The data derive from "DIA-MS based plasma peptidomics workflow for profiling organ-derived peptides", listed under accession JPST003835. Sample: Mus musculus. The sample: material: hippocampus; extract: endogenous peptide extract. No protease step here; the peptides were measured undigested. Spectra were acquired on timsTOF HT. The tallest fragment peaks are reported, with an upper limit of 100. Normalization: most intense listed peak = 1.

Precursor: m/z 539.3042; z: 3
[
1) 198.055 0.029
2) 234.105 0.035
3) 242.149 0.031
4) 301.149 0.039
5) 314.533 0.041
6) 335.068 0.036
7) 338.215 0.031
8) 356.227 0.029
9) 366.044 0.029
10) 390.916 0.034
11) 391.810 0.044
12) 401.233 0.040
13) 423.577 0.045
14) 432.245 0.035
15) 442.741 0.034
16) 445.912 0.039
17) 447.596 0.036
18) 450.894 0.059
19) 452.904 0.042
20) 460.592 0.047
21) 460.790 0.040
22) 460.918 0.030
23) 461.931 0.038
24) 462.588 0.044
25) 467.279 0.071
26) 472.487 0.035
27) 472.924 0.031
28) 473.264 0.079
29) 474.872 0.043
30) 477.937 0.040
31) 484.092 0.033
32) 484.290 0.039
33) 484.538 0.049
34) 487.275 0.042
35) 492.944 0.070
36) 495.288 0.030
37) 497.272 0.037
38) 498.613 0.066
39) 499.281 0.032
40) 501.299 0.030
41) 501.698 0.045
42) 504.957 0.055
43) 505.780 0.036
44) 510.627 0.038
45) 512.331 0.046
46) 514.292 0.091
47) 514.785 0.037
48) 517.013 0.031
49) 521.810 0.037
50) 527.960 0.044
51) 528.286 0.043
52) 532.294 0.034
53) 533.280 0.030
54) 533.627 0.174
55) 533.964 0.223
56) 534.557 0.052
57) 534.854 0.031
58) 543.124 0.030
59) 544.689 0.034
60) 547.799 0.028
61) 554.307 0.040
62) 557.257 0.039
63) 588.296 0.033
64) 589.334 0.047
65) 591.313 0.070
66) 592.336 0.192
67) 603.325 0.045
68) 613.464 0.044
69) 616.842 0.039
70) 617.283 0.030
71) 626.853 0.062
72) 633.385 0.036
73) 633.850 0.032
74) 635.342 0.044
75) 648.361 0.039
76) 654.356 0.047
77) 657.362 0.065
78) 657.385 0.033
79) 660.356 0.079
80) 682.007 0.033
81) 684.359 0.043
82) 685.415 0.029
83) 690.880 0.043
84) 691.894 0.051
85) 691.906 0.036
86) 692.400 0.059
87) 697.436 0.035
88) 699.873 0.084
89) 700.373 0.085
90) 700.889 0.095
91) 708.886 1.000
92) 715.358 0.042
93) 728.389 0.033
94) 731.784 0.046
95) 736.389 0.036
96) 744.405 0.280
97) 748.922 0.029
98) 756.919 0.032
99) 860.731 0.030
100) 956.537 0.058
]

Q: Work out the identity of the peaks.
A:
234.11 y2
589.33 y5
616.84 y11(2+)
660.36 y12(2+)
708.89 y13(2+)
472.92 y13(3+)
744.41 y14(2+)
728.39 b7
514.29 b10(2+)
691.91 b13(2+)
699.87 y13-H2O(2+)
700.37 y13-NH3(2+)
505.78 b10-NH3(2+)
626.85 b12-NH3(2+)
533.63 p-NH3(3+)
484.29 internal-KNLQ
533.96 p-NH3(3+) M+1

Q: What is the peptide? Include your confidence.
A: KAPSGRMSVLKNLQS
Assignment confidence: very high, 99%